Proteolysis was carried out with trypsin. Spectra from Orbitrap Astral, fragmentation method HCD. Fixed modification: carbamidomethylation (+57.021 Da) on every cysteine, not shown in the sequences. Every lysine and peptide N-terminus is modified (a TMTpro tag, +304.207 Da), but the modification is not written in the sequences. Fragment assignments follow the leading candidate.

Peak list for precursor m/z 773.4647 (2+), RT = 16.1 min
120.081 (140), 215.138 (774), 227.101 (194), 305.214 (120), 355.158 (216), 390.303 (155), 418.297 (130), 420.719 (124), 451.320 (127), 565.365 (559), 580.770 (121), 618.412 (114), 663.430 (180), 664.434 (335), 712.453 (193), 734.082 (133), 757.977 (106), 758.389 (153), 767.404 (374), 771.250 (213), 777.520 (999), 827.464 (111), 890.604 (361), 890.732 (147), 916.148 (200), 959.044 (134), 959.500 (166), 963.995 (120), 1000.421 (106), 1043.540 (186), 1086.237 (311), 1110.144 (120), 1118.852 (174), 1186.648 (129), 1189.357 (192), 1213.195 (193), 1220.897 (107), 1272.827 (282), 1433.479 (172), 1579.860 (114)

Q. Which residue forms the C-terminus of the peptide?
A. V (valine).

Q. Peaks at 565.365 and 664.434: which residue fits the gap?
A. The match is valine (V): gap 99.069, residue mass 99.068.

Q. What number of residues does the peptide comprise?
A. 11 residues long.

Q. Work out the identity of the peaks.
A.
- 215.138: y2 +PV
- 418.297: b1 +L
- 565.365: b2 +F
- 664.434: b3 +V
- 777.520: b4 +L
- 890.604: b5 +L
- 390.303: a1
- 355.158: int. PEQ
- 120.081: imm(F)
- 305.214: whole tag

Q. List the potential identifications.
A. {"LFVLLPEQSPV": "99%"}

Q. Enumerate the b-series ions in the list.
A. b1, b2, b3, b4 and b5.

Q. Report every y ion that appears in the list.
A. y2.

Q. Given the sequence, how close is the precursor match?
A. Theory gives m/z 773.4642; the error is then +0.6 ppm.

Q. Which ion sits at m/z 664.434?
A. m/z 664.434 represents b3, namely the first 3 residues (LFV), charge 1+.